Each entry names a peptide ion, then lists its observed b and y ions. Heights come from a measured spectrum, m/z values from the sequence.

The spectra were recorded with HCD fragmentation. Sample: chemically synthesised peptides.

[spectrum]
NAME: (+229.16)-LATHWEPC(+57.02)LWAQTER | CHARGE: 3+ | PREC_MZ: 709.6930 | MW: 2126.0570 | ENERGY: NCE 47
M/Z	Relative intensity %	annotation
175.119	30	y1
304.162	6	y2
326.703	14	b4++
343.254	43	b1
405.209	5	y3
414.291	75	b2
419.742	6	b5++
484.264	6	b6++
515.339	100	b3
533.268	5	y4
604.305	14	y5
652.398	33	b4
790.384	11	y6
838.477	2	b5
903.468	5	y7
967.520	2	b6
1063.499	4	y8
1160.552	9	y9

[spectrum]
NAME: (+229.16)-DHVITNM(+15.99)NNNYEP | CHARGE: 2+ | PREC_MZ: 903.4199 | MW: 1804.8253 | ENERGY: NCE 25
M/Z	Relative intensity %	annotation
345.197	1	b1
482.256	3	b2
581.324	9	b3
585.792	2	b8++
642.814	7	b9++
694.409	15	b4
699.835	23	b10++
781.367	45	b11++
795.456	6	b5
845.888	100	b12++
909.499	4	b6
1056.535	3	b7
1170.578	3	b8
1284.620	2	b9
1398.663	2	b10

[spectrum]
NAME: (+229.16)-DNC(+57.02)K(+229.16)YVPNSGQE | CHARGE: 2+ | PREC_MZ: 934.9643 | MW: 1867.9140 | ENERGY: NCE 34
M/Z	Relative intensity %	annotation
276.119	4	y2
333.140	2	y3
345.197	19	b1
420.173	5	y4
459.240	5	b2
534.215	2	y5
619.271	3	b3
619.834	100	b6++
631.268	42	y6
668.360	4	b7++
725.382	24	b8++
730.337	3	y7
768.898	11	b9++
797.408	10	b10++
861.438	12	b11++
976.529	15	b4
1139.592	32	b5
1238.660	28	b6
1250.658	1	y9
1449.756	2	b8

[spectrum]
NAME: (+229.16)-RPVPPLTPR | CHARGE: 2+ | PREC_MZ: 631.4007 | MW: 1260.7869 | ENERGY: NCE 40
M/Z	Relative intensity %	annotation
175.119	35	y1
272.172	22	y2
340.226	16	b4++
340.708	3	y6++
373.219	4	y3
386.271	48	b1
388.753	24	b5++
445.295	14	b6++
483.324	3	b2
486.303	2	y4
495.819	10	b7++
582.393	7	b3
583.356	5	y5
680.409	24	y6
776.498	2	b5
876.530	100	y8
889.582	8	b6
990.630	6	b7

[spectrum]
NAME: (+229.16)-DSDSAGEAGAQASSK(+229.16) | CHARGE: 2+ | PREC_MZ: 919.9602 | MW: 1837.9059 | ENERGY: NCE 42
M/Z	Relative intensity %	annotation
345.197	44	b1
376.276	30	y1
432.229	13	b2
463.308	28	y2
547.256	100	b3
550.340	34	y3
621.377	29	y4
634.288	30	b4
705.325	22	b5
749.435	11	y5
762.347	23	b6
820.473	10	y6
877.494	16	y7
891.389	39	b7
948.531	13	y8
962.426	15	b8
1019.448	19	b9
1077.574	3	y9
1090.485	12	b10
1134.595	6	y10
1205.632	3	y11
1218.544	8	b11
1289.581	3	b12
1292.664	4	y12
1376.613	2	b13
1494.723	2	y14

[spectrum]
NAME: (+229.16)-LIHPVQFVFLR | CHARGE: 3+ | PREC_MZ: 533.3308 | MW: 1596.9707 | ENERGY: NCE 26
M/Z	Relative intensity %	annotation
175.119	7	y1
288.203	2	y2
297.202	24	b3++
343.254	3	b1
345.729	10	b4++
395.263	55	b5++
405.237	2	y6++
435.271	8	y3
456.338	21	b2
459.292	28	b6++
503.298	85	y8++
534.340	12	y4
571.827	2	y9++
582.361	8	b8++
593.397	100	b3
655.895	6	b9++
681.408	30	y5
712.437	2	b10++
789.518	3	b5
809.467	92	y6
908.535	12	y7
1005.588	10	y8

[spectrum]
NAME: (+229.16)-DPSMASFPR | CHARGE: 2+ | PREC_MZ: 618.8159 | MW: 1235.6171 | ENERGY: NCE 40
M/Z	Relative intensity %	annotation
175.119	22	y1
272.172	21	y2
345.197	78	b1
419.240	5	y3
442.250	3	b2
506.272	3	y4
529.282	13	b3
577.309	3	y5
660.322	19	b4
708.350	4	y6
731.360	19	b5
795.382	5	y7
818.392	23	b6
892.435	100	y8
965.460	4	b7

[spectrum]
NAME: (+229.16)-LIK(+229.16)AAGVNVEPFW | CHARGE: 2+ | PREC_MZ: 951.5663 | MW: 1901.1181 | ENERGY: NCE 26
M/Z	Relative intensity %	annotation
205.097	3	y1
343.254	3	b1
352.166	13	y2
449.218	60	y3
456.338	2	b2
506.850	2	b6++
556.384	5	b7++
578.261	8	y4
613.405	12	b8++
662.939	19	b9++
727.461	100	b10++
775.987	16	b11++
791.372	1	y6
813.596	3	b3
849.521	27	b12++
884.633	2	b4
955.670	4	b5
1111.760	5	b7
1225.803	3	b8
1324.872	5	b9
1453.914	16	b10

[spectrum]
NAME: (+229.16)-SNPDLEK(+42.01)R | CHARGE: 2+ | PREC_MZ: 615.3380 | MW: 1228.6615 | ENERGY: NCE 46
M/Z	Relative intensity %	annotation
175.119	85	y1
317.202	42	b1
345.224	88	y2
400.219	2	y6++
431.245	68	b2
457.241	4	y7++
474.267	6	y3
528.298	6	b3
587.351	69	y4
643.325	100	b4
702.378	4	y5
756.409	13	b5
799.431	14	y6
885.452	12	b6
913.474	4	y7

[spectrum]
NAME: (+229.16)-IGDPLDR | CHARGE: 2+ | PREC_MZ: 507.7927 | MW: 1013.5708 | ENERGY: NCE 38
M/Z	Relative intensity %	annotation
175.119	86	y1
290.146	4	y2
343.254	10	b1
400.276	6	b2
500.283	100	y4
515.303	89	b3
612.355	4	b4
672.331	2	y6
725.440	2	b5
840.466	6	b6

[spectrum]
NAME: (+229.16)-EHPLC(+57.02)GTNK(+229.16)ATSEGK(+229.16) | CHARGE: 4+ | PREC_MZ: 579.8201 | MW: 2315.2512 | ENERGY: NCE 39
M/Z	Relative intensity %	annotation
248.639	13	b2++
297.166	12	b3++
353.708	9	b4++
359.213	23	b1
376.276	8	y1
433.297	18	y2
433.723	6	b5++
462.234	3	b6++
496.272	100	b2
499.275	5	b9+++
522.954	5	b10+++
562.340	8	y3
589.861	5	y7++
607.670	5	y13+++
646.882	12	y8++
649.372	14	y4
697.406	7	y9++
706.409	7	b4
725.917	29	y10++
750.419	13	y5
805.932	66	y11++
821.457	8	y6
862.474	9	y12++

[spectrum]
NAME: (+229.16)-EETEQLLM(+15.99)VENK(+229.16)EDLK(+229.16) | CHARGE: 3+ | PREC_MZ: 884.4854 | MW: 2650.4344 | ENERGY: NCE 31
M/Z	Relative intensity %	annotation
359.213	18	b1
376.276	33	y1
488.255	25	b2
489.360	100	y2
545.847	13	y5++
589.303	11	b3
602.869	51	y6++
604.387	16	y3
667.390	20	y7++
716.924	16	y8++
718.346	20	b4
733.429	24	y4
790.442	15	y9++
846.404	35	b5
846.984	15	y10++
903.526	11	y11++
959.488	36	b6
960.013	16	b12++
967.555	13	y12++
1024.535	15	b13++
1032.077	5	y13++
1072.572	31	b7
1082.048	80	b14++
1090.687	5	y5
1138.590	13	b15++
1204.730	11	y6
1219.608	9	b8
1318.676	5	b9
1333.773	13	y7
1432.841	5	y8
1447.719	7	b10

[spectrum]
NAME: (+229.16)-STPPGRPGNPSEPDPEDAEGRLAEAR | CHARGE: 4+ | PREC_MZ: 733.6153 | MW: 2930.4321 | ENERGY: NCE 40
M/Z	Relative intensity %	annotation
175.119	19	y1
246.156	43	y2
317.202	10	b1
375.199	2	y3
386.725	17	y7++
413.243	7	b6++
418.250	19	b2
446.236	4	y4
486.765	35	y9++
490.280	1	b8++
544.278	11	y10++
547.301	11	b9++
559.320	7	y5
639.344	5	b11++
657.326	100	y12++
669.377	4	b5
703.865	20	b12++
763.366	10	y14++
772.442	2	y7
806.386	1	y23+++
809.905	57	b14++
838.737	2	y24+++
853.088	1	b23+++
871.403	1	y16++
872.420	2	y25+++
896.102	6	b24+++
919.929	3	y17++
922.952	2	b16++
972.522	2	y9
980.466	6	b17++
1053.988	2	y20++
1093.595	1	b9
1313.644	2	y12